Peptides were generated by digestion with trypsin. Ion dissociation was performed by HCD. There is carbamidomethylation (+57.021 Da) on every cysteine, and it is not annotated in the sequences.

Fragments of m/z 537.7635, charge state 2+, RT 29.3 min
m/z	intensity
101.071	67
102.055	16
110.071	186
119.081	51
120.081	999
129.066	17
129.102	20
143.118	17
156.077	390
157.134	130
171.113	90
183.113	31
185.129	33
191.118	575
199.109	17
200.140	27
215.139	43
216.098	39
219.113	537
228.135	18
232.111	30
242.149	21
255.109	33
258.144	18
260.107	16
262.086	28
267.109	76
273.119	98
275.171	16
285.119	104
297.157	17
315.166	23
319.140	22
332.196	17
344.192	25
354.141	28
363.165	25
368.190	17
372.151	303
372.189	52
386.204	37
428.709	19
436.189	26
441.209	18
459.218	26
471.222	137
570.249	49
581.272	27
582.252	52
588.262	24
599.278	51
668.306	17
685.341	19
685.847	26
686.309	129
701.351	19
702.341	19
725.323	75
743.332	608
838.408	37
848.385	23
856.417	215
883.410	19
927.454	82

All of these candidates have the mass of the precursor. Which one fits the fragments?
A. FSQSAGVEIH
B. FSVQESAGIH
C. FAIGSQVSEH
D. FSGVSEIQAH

C
Totals of matched b and y ions: 3 for A, 2 for B, 12 for C and 2 for D.

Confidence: 0.99
Annotated peaks: 120.08 = F immonium | 743.33 = y7 | 191.12 = a2 | 219.11 = b2 | 156.08 = y1 | 372.15 = y3 | 856.42 = y8 | 110.07 = H immonium | 471.22 = y4 | 157.13 = int(AI-CO) | 686.31 = y6 | 285.12 = y2 | 273.12 = int(GSQ) | 171.11 = int(IG) | 927.45 = y9 | 267.11 = y2-H2O | 725.32 = y7-H2O | 101.07 = Q immonium | 582.25 = y5-NH3 | 372.19 = int(GSQV) | 599.28 = y5 | 216.10 = int(SQ) | 838.41 = y8-H2O | 386.20 = int(IGSQ) | 255.11 = int(GSQ-H2O) | 185.13 = int(AI) | 354.14 = y3-H2O | 200.14 = int(QV-CO) | 581.27 = y5-H2O | 363.17 = y7-H2O^2+ | 315.17 = int(SQV) | 242.15 = int(AIG) | 428.71 = y8^2+ | 228.14 = int(QV) | 258.14 = int(IGS) | 143.12 = int(IG-CO) | 297.16 = int(SQV-H2O) | 332.20 = b3 | 668.31 = y6-H2O | 102.06 = E immonium